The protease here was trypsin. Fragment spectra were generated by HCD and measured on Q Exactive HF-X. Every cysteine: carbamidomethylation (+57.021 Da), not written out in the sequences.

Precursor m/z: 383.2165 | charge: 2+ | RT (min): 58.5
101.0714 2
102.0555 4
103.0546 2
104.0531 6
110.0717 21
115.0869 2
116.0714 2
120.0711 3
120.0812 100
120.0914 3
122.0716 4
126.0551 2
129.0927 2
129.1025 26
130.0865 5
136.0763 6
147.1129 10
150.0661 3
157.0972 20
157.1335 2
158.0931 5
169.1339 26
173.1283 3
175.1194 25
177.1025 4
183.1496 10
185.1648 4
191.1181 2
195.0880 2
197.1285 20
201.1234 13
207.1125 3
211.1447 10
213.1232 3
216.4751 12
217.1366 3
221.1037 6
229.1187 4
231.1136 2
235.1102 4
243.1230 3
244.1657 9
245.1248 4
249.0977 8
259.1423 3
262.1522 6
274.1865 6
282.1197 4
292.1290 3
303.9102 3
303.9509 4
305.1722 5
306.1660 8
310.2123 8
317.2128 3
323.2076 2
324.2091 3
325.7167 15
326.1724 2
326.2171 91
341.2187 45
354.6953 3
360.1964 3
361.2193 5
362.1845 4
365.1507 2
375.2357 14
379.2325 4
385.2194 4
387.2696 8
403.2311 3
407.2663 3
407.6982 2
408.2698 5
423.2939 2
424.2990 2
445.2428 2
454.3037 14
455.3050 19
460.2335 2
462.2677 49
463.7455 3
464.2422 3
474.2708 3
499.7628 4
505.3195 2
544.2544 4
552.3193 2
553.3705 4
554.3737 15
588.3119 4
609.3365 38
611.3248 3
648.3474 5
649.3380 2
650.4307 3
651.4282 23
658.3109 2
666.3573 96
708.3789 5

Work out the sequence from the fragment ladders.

The precursor's neutral mass is 764.418 Da, given m/z 383.2165 and charge 2+.

y-ion series, C-terminus onward, starting at 19.018 (water plus a proton):
y1 175.1194: +156.1016 = R
y2 262.1522: +87.0328 = S
y3 375.2357: +113.0835 = L/I
y4 462.2677: +87.0320 = S
y5 609.3365: +147.0688 = F
y6 666.3573: +57.0208 = G
The last y ion falls 99.07 short of MH+, which corresponds to V

Answer: the peptide is VGFSLSR, with calculated mass 764.418 Da. The steps do not tell L from I, so the letters chosen there are not shown by the ladders.

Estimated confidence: 99%
Peak annotations: y1 (175.1194), y2 (262.1522), y3 (375.2357), y4 (462.2677), y5 (609.3365), y5^2+ (305.1722), y6 (666.3573), b2 (157.0972), y1-17 (158.0931), y2-17 (245.1248), y4-17 (445.2428), y6-18 (648.3474), y6-17 (649.3380), a2 (129.1025), int GFS (292.1290), immonium F (120.0812)
Probable second peptide in the scan: LPVLPPK (2+), giving y1 (147.1129), b2 (211.1447), y2 (244.1657), b3 (310.2123), y3 (341.2187), b4 (423.2939), y4 (454.3037), y5 (553.3705)